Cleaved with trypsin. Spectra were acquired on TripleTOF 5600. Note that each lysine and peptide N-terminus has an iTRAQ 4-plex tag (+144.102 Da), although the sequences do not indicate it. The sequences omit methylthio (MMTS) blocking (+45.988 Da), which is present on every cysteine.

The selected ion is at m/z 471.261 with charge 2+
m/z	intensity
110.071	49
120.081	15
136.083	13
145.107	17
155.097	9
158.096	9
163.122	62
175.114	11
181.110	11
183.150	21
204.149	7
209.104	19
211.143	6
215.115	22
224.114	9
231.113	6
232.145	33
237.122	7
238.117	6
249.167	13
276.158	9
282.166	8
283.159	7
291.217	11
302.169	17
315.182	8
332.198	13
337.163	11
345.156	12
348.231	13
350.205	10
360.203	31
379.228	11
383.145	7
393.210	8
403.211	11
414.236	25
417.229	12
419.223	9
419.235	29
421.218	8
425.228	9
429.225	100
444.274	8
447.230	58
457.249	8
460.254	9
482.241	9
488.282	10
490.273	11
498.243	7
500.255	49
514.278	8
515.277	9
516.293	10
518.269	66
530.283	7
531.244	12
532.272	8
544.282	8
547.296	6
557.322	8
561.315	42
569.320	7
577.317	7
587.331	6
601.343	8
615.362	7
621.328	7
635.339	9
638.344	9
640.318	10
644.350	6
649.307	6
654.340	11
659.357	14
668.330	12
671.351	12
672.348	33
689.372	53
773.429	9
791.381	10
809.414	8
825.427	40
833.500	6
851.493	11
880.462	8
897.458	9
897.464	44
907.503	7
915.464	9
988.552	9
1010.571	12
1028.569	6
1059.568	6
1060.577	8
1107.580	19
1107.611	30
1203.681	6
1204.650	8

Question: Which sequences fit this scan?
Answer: SGASGFK (90%)

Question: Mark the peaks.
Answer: 120.081 immonium F; 204.149 a1+; 232.145 b1+; 283.159 y4-NH3++; 291.217 y1+; 360.203 b3+; 419.235 a4+; 429.225 b4-H2O+; 447.230 b4+

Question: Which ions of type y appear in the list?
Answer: y1.

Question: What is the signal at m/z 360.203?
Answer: Ion b3+ is the peak at m/z 360.203: the first 3 residues (SGA), charge 1+.

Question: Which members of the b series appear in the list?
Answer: b1, b3 and b4.